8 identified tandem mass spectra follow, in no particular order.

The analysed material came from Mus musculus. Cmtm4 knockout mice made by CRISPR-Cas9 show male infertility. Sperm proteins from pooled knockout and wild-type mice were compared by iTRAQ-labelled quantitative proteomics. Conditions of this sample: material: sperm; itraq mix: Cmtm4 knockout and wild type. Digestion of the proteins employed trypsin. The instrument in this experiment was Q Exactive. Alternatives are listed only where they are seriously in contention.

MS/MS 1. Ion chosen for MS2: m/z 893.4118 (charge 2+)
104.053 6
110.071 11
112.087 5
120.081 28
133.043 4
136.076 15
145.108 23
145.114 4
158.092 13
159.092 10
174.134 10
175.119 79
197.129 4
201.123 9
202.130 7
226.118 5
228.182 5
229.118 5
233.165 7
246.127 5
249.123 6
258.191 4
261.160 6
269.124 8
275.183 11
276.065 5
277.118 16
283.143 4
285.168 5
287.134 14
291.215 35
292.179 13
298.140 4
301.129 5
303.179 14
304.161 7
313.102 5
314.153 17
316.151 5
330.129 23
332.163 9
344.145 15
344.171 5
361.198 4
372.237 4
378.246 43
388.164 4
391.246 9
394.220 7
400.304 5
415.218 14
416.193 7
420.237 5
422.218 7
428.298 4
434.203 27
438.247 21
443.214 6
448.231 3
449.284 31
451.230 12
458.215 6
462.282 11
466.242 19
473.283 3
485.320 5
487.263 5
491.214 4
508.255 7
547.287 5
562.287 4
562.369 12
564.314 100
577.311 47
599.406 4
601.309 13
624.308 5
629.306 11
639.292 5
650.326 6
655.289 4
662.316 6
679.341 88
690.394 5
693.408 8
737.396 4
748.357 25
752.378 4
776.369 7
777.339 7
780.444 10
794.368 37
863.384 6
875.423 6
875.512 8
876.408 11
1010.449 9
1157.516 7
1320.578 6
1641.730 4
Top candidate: [+144.1021]-GTYYFFDC[+57.0215]LNWR (0.99)
Stretches of unproven order: C8-N10
Fragment ions: 112.087 (Imm-R-NH3); 120.081 (Imm-F); 133.043 (Imm-C(cam)); 136.076 (Imm-Y); 145.108 (tag ion); 158.092 (y1-NH3); 159.092 (Imm-W); 174.134 (a1); 175.119 (y1); 202.130 (b1); 275.183 (a2); 285.168 (b2-H2O); 303.179 (b2); 344.171 (y2-NH3); 361.198 (y2); 388.164 (int(C[+57.0215]LN)); 438.247 (a3); 448.231 (b3-H2O); 458.215 (y3-NH3); 466.242 (b3); 601.309 (a4); 629.306 (b4); 748.357 (y5); 776.369 (b5); 863.384 (y6); 1010.449 (y7); 1157.516 (y8); 1320.578 (y9)

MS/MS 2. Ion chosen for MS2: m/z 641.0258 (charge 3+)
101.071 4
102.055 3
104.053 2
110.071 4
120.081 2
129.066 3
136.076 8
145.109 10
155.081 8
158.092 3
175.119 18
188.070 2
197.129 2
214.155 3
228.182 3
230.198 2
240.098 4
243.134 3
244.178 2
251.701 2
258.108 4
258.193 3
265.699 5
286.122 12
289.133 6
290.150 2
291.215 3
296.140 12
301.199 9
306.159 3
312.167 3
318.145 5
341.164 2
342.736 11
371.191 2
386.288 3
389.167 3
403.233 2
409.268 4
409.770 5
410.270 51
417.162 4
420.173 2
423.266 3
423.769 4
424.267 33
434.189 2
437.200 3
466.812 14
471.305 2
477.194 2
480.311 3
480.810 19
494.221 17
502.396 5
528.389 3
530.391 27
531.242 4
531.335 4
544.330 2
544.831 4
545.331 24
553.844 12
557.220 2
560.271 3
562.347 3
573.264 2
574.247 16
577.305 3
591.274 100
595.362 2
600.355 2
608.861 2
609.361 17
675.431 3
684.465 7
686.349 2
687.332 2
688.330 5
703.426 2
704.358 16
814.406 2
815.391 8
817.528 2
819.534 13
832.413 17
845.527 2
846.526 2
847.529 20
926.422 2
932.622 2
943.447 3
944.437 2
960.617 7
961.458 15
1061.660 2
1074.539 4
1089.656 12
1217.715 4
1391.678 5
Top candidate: [+144.1021]-LK[+144.1021]PGYLEQLPGMMR (0.99)
Stretches of unproven order: P3-G4
Fragment ions: 101.071 (Imm-Q); 102.055 (Imm-E); 104.053 (Imm-M); 136.076 (Imm-Y); 145.109 (tag ion); 155.081 (int(PG)); 158.092 (y1-NH3); 175.119 (y1); 230.198 (a1); 240.098 (int(EQ-H2O)); 243.134 (int(LE)); 258.108 (int(EQ)); 258.193 (b1); 265.699 (b2++); 286.122 (int(PGM)); 289.133 (y2-NH3); 296.140 (y5++); 306.159 (y2); 318.145 (int(PGY)); 342.736 (b4++); 371.191 (int(LEQ)); 417.162 (int(PGMM)); 420.173 (y3-NH3); 424.267 (b5++); 437.200 (y3); 477.194 (y4-NH3); 480.810 (b6++); 494.221 (y4); 502.396 (a2); 530.391 (b2); 545.331 (b7++); 560.271 (int(PGYLE)); 574.247 (y5-NH3); 591.274 (y5); 600.355 (b8-H2O++); 609.361 (b8++); 684.465 (b4); 687.332 (y6-NH3); 688.330 (int(PGYLEQ)); 704.358 (y6); 815.391 (y7-NH3); 819.534 (a5); 832.413 (y7); 847.529 (b5); 932.622 (a6); 943.447 (y8-H2O); 944.437 (y8-NH3); 960.617 (b6); 961.458 (y8); 1061.660 (a7); 1074.539 (y9); 1089.656 (b7); 1217.715 (b8); 1391.678 (y12)

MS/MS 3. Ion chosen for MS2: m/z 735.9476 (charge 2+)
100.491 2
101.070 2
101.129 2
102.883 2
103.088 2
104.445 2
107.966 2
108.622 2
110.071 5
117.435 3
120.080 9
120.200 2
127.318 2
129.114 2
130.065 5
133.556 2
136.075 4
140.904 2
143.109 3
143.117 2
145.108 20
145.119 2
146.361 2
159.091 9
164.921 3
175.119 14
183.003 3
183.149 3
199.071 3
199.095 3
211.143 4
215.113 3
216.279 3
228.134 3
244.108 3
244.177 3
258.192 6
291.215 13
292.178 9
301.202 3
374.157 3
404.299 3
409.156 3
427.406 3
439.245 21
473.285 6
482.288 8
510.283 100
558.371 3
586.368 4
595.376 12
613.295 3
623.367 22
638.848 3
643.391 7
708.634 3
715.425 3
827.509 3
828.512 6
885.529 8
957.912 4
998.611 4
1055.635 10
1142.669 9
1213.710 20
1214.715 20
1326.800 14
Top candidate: [+144.1021]-IASGLGLAWIIGR (0.99)
Stretches of unproven order: W9-G12
Fragment ions: 129.114 (Imm-R); 145.108 (tag ion); 159.091 (Imm-W); 175.119 (y1); 215.113 (y2-NH3); 228.134 (int(GLG)); 258.192 (b1); 473.285 (b4); 558.371 (a5); 586.368 (b5); 643.391 (b6); 715.425 (y6); 827.509 (b8); 828.512 (y7); 885.529 (y8); 998.611 (y9); 1055.635 (y10); 1142.669 (y11); 1213.710 (y12); 1214.715 (y12 isotope)

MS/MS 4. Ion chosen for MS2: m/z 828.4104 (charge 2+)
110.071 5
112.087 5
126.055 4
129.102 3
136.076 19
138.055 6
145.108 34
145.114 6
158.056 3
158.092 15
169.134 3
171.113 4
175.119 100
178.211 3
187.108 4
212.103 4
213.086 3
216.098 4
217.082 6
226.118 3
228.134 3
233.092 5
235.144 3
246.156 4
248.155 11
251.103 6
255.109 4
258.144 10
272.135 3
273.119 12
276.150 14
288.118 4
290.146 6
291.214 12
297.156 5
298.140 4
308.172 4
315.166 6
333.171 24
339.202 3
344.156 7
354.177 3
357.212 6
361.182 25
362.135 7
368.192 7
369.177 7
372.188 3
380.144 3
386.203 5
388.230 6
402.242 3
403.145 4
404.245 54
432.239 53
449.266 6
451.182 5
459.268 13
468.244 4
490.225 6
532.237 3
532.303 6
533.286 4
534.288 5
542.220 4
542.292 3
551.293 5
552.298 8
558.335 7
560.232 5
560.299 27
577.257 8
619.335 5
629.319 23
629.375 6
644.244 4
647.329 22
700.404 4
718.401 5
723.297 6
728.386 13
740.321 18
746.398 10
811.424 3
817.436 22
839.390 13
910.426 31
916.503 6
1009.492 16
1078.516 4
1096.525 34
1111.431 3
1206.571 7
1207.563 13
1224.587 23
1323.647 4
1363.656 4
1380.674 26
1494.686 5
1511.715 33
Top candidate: [+144.1021]-MGVQSVAVYSEADR (0.99)
Stretches of unproven order: none
Fragment ions: 112.087 (Imm-R-NH3); 136.076 (Imm-Y); 145.108 (tag ion); 158.092 (y1-NH3); 171.113 (int(VA)); 175.119 (y1); 187.108 (int(SV)); 216.098 (int(QS)); 217.082 (int(SE)); 228.134 (int(VQ)); 233.092 (int(YS-H2O)); 248.155 (a1); 251.103 (int(YS)); 258.144 (int(SVA)); 272.135 (y2-H2O); 273.119 (y2-NH3); 276.150 (b1); 288.118 (int(SEA)); 290.146 (y2); 297.156 (int(VQS-H2O)); 315.166 (int(VQS)); 333.171 (b2); 344.156 (y3-NH3); 357.212 (int(SVAV)); 361.182 (y3); 362.135 (int(YSE-H2O)); 372.188 (int(GVQS)); 380.144 (int(YSE)); 386.203 (int(QSVA)); 403.145 (int(SEAD)); 404.245 (a3); 432.239 (b3); 451.182 (int(YSEA)); 490.225 (y4); 532.303 (a4); 542.292 (b4-H2O); 560.232 (y5-NH3); 560.299 (b4); 577.257 (y5); 619.335 (a5); 629.319 (b5-H2O); 647.329 (b5); 718.401 (a6); 723.297 (y6-NH3); 728.386 (b6-H2O); 740.321 (y6); 746.398 (b6); 817.436 (b7); 839.390 (y7); 910.426 (y8); 916.503 (b8); 1009.492 (y9); 1078.516 (y10-H2O); 1096.525 (y10); 1206.571 (y11-H2O); 1207.563 (y11-NH3); 1224.587 (y11); 1323.647 (y12); 1363.656 (y13-NH3); 1380.674 (y13)

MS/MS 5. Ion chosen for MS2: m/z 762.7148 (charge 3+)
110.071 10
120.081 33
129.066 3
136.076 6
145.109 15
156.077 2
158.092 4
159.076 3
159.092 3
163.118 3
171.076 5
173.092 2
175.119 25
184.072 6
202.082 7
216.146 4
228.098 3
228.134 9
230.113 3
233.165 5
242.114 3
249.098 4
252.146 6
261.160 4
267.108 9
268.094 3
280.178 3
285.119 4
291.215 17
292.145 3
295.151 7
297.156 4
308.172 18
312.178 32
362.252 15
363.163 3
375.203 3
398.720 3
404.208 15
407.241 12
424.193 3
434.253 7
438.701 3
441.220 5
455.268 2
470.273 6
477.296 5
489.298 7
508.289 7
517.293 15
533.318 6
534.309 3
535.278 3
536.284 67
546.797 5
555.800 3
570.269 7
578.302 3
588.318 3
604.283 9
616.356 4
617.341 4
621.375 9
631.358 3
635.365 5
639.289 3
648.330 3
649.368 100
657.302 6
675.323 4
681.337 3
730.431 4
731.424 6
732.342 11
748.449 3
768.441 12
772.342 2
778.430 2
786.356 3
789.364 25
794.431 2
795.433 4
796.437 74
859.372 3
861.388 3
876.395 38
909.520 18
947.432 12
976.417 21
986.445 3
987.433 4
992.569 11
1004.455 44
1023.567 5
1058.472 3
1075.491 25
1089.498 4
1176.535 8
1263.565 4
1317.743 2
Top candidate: [+144.1021]-YVELFLNSTAGASGGAYEHR (0.99)
Stretches of unproven order: none
Fragment ions: 110.071 (Imm-H); 120.081 (Imm-F); 129.066 (int(AG)); 136.076 (Imm-Y); 145.109 (tag ion); 158.092 (y1-NH3); 159.076 (int(AS)); 173.092 (int(TA)); 175.119 (y1); 184.072 (int(NS-H2O)); 202.082 (int(NS)); 228.134 (int(LN)); 230.113 (int(TAG)); 233.165 (int(LF-CO)); 249.098 (int(EH-H2O)); 261.160 (int(LF)); 267.108 (int(EH)); 280.178 (a1); 295.151 (y2-NH3); 308.172 (b1); 312.178 (y2); 375.203 (int(FLN)); 407.241 (b2); 424.193 (y3-NH3); 438.701 (y8++); 441.220 (y3); 508.289 (a3); 536.284 (b3); 604.283 (y4); 621.375 (a4); 631.358 (b4-H2O); 649.368 (b4); 675.323 (y5); 732.342 (y6); 768.441 (a5); 772.342 (y7-NH3); 778.430 (b5-H2O); 789.364 (y7); 796.437 (b5); 859.372 (y8-NH3); 876.395 (y8); 909.520 (b6); 947.432 (y9); 986.445 (y10-H2O); 987.433 (y10-NH3); 1004.455 (y10); 1023.567 (b7); 1058.472 (y11-NH3); 1075.491 (y11); 1176.535 (y12); 1263.565 (y13)

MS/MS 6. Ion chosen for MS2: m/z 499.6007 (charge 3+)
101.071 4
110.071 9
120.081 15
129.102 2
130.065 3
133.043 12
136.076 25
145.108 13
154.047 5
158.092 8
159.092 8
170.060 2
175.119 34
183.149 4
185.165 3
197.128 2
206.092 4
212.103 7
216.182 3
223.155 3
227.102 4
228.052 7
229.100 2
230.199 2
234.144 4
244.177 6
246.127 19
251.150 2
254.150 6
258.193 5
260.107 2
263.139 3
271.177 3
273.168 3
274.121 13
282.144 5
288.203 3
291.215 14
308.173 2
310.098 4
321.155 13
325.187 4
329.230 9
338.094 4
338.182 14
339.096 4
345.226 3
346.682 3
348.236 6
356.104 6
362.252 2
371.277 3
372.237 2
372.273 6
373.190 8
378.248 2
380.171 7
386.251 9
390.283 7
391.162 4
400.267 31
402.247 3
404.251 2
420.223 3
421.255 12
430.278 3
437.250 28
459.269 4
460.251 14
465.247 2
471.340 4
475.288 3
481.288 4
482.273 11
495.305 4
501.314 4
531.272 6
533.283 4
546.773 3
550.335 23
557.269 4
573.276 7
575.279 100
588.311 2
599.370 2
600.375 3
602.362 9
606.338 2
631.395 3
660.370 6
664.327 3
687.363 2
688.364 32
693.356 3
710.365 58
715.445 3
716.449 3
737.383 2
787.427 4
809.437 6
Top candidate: [+144.1021]-VTDDLVC[+57.0215]LVYR (0.99)
Stretches of unproven order: none
Fragment ions: 133.043 (Imm-C(cam)); 136.076 (Imm-Y); 145.108 (tag ion); 158.092 (y1-NH3); 175.119 (y1); 216.182 (a1); 244.177 (b1); 246.127 (int(C[+57.0215]L-CO)); 260.107 (int(VC[+57.0215])); 263.139 (int(VY)); 274.121 (int(C[+57.0215]L)); 321.155 (y2-NH3); 338.182 (y2); 345.226 (b2); 373.190 (int(LVC[+57.0215])); 420.223 (y3-NH3); 437.250 (y3); 460.251 (b3); 550.335 (y4); 557.269 (b4-H2O); 575.279 (b4); 660.370 (a5); 688.364 (b5); 710.365 (y5); 787.427 (b6); 809.437 (y6)

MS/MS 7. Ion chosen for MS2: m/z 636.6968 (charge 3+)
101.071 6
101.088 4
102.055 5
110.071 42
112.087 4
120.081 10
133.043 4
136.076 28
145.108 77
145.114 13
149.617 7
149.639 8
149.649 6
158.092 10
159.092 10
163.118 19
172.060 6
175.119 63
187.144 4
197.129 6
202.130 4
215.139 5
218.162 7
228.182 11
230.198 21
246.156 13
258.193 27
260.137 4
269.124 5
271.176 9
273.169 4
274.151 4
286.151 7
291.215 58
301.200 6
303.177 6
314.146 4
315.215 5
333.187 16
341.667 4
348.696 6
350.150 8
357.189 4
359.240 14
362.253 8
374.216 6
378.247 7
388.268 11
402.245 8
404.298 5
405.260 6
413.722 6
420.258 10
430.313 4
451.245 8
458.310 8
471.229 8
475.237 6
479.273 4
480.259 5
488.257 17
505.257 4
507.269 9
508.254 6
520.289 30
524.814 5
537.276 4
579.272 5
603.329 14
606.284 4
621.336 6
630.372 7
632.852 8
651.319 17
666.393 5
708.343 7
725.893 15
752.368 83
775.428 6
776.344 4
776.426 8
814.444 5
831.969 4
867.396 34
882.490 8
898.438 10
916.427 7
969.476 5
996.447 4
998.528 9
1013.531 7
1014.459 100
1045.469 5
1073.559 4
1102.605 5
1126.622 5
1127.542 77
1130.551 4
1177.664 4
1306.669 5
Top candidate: [+144.1021]-TLVWSEK[+144.1021]EQVEK[+144.1021] (0.90)
Stretches of unproven order: E8-V10
Fragment ions: 101.071 (Imm-Q); 102.055 (Imm-E); 145.108 (tag ion); 159.092 (Imm-W); 218.162 (a1); 246.156 (b1); 291.215 (y1); 359.240 (b2); 402.245 (y2-H2O); 420.258 (y2); 430.313 (a3); 458.310 (b3); 524.814 (y6++); 632.852 (y8++); 725.893 (y9++); 775.428 (y10++); 776.426 (y5); 831.969 (y11++); 1177.664 (y7)

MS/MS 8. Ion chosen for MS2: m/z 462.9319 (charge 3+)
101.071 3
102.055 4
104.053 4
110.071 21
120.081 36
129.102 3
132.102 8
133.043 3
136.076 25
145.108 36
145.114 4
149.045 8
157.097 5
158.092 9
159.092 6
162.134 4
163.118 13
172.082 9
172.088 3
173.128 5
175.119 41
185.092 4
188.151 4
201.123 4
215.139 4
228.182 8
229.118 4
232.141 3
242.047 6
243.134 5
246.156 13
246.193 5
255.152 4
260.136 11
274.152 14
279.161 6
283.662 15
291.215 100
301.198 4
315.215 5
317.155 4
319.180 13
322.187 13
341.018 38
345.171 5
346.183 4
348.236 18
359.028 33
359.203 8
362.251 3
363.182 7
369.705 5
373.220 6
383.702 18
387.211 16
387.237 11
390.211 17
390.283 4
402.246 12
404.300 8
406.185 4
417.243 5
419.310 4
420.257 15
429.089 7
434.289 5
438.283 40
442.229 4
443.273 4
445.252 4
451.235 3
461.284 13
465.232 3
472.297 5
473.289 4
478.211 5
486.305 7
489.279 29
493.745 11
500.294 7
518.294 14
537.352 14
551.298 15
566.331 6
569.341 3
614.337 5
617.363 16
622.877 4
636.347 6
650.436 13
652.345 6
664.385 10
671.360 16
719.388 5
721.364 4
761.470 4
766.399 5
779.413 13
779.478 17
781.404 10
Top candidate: [+144.1021]-AGNLGGGVVTIER (0.90)
Stretches of unproven order: A1-N3, I11-E12
Fragment ions: 102.055 (Imm-E); 145.108 (tag ion); 158.092 (y1-NH3); 175.119 (y1); 188.151 (a1); 387.211 (b3); 417.243 (y3); 472.297 (a4); 500.294 (b4); 518.294 (y4); 614.337 (b6); 617.363 (y5); 671.360 (b7)